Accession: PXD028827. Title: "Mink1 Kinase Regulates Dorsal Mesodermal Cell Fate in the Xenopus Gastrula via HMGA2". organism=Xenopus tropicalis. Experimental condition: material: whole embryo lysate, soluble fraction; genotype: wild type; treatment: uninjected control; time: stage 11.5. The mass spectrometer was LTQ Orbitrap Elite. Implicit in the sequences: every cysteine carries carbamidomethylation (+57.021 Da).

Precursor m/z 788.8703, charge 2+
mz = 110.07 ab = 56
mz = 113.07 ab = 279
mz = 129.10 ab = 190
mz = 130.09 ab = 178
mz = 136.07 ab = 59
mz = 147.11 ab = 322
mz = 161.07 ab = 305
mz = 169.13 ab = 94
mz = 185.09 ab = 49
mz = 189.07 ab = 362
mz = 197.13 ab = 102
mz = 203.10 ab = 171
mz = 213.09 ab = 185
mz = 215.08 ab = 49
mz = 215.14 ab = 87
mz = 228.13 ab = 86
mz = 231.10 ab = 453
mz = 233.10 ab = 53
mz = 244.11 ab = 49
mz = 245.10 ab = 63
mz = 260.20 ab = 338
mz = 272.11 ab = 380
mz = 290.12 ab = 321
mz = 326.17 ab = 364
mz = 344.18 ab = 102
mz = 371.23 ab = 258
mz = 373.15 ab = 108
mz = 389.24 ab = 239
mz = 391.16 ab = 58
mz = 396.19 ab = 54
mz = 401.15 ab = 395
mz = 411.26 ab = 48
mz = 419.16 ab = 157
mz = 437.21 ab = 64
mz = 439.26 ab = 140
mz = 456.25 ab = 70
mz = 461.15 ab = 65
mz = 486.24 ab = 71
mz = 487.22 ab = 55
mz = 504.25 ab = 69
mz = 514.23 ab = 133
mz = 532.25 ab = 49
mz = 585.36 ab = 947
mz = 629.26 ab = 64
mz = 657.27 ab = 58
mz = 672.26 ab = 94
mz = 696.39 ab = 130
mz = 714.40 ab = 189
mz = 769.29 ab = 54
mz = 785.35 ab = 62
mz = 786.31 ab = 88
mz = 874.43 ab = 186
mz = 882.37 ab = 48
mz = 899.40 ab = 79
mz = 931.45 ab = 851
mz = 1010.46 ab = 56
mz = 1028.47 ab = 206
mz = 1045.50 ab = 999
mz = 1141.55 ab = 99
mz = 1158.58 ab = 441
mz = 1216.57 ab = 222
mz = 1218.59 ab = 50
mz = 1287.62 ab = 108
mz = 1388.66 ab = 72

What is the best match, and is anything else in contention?
GMTELNGCEPVEIK - high

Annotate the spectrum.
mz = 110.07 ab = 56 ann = ?
mz = 113.07 ab = 279 ann = ?
mz = 129.10 ab = 190 ann = y1-H2O
mz = 130.09 ab = 178 ann = y1-NH3
mz = 136.07 ab = 59 ann = ?
mz = 147.11 ab = 322 ann = y1
mz = 161.07 ab = 305 ann = a2
mz = 169.13 ab = 94 ann = PV-CO internal
mz = 185.09 ab = 49 ann = ?
mz = 189.07 ab = 362 ann = b2
mz = 197.13 ab = 102 ann = PV internal
mz = 203.10 ab = 171 ann = TE-CO internal
mz = 213.09 ab = 185 ann = TE-H2O internal
mz = 215.08 ab = 49 ann = MT-H2O internal
mz = 215.14 ab = 87 ann = ?
mz = 228.13 ab = 86 ann = LN internal
mz = 231.10 ab = 453 ann = TE internal
mz = 233.10 ab = 53 ann = MT internal
mz = 244.11 ab = 49 ann = ?
mz = 245.10 ab = 63 ann = ?
mz = 260.20 ab = 338 ann = y2
mz = 272.11 ab = 380 ann = b3-H2O
mz = 290.12 ab = 321 ann = b3
mz = 326.17 ab = 364 ann = EPV internal
mz = 344.18 ab = 102 ann = TEL internal
mz = 371.23 ab = 258 ann = y3-H2O
mz = 373.15 ab = 108 ann = ?
mz = 389.24 ab = 239 ann = y3
mz = 391.16 ab = 58 ann = a4
mz = 396.19 ab = 54 ann = ?
mz = 401.15 ab = 395 ann = b4-H2O
mz = 411.26 ab = 48 ann = ?
mz = 419.16 ab = 157 ann = b4
mz = 437.21 ab = 64 ann = ?
mz = 439.26 ab = 140 ann = PVEI internal
mz = 456.25 ab = 70 ann = ?
mz = 461.15 ab = 65 ann = NGCE internal
mz = 486.24 ab = 71 ann = ?
mz = 487.22 ab = 55 ann = ?
mz = 504.25 ab = 69 ann = a5
mz = 514.23 ab = 133 ann = b5-H2O
mz = 532.25 ab = 49 ann = b5
mz = 585.36 ab = 947 ann = y5
mz = 629.26 ab = 64 ann = b6-NH3
mz = 657.27 ab = 58 ann = ?
mz = 672.26 ab = 94 ann = ?
mz = 696.39 ab = 130 ann = y6-H2O
mz = 714.40 ab = 189 ann = y6
mz = 769.29 ab = 54 ann = ?
mz = 785.35 ab = 62 ann = ?
mz = 786.31 ab = 88 ann = ?
mz = 874.43 ab = 186 ann = y7
mz = 882.37 ab = 48 ann = ?
mz = 899.40 ab = 79 ann = ?
mz = 931.45 ab = 851 ann = y8
mz = 1010.46 ab = 56 ann = ?
mz = 1028.47 ab = 206 ann = y9-NH3
mz = 1045.50 ab = 999 ann = y9
mz = 1141.55 ab = 99 ann = y10-NH3
mz = 1158.58 ab = 441 ann = y10
mz = 1216.57 ab = 222 ann = ?
mz = 1218.59 ab = 50 ann = ?
mz = 1287.62 ab = 108 ann = y11
mz = 1388.66 ab = 72 ann = y12

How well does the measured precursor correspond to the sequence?
Referenced to the computed m/z of 788.8709, the error is -0.8 ppm.

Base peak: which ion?
The peak at m/z 1045.50 is the ion y9, which here means the last 9 residues (NGCEPVEIK), charge 1+.

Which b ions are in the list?
b2, b3, b4 and b5.

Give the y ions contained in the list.
y1, y2, y3, y5, y6, y7, y8, y9, y10, y11 and y12.